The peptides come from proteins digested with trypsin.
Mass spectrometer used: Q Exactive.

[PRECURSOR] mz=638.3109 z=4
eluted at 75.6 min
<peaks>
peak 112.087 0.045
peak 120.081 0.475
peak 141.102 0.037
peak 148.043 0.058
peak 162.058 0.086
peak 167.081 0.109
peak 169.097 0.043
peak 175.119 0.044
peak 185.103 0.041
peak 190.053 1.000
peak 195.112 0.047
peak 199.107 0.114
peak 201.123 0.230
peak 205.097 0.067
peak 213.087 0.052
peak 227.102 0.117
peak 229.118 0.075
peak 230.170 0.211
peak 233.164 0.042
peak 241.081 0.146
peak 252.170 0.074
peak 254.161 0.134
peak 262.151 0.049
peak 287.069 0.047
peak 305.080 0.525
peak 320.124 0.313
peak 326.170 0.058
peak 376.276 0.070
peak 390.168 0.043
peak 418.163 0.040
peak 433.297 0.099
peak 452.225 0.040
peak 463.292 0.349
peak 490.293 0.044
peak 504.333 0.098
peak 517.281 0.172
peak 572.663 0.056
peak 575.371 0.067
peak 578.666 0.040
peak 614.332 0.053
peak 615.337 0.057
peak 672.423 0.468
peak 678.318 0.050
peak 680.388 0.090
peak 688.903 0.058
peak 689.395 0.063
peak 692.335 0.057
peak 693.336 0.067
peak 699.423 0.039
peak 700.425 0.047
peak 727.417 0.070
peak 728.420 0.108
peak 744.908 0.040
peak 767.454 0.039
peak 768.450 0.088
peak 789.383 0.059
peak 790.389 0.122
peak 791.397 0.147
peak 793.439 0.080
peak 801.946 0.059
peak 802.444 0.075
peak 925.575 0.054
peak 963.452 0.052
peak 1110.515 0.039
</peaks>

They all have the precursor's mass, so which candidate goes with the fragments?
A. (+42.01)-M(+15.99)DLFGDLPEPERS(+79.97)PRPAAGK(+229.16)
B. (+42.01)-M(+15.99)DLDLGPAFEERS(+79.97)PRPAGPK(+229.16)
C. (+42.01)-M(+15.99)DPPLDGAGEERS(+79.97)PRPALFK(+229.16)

A
Series b and y, matched ions: 10 for A, 4 for B and 3 for C.

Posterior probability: 99%
Marked peaks: {"112.087": "imm R-NH3", "120.081": "imm F", "141.102": "internal PA-CO", "162.058": "a1+", "169.097": "internal PA", "190.053": "b1+", "199.107": "internal PE-CO", "201.123": "internal DL-CO", "205.097": "internal FG", "227.102": "internal PE", "229.118": "internal DL", "230.170": "whole tag", "241.081": "b2-CH4SO+", "254.161": "internal PR", "287.069": "b2-H2O+", "305.080": "b2+", "320.124": "internal FGD", "326.170": "internal DLP", "376.276": "y1+", "390.168": "a3+", "418.163": "b3+", "433.297": "y2+", "463.292": "y7++", "504.333": "y3+", "575.371": "y4+", "672.423": "y5+", "688.903": "y11-H3PO4++", "801.946": "y13-H3PO4++", "802.444": "y13-H3PO4++ isotope", "925.575": "y7+"}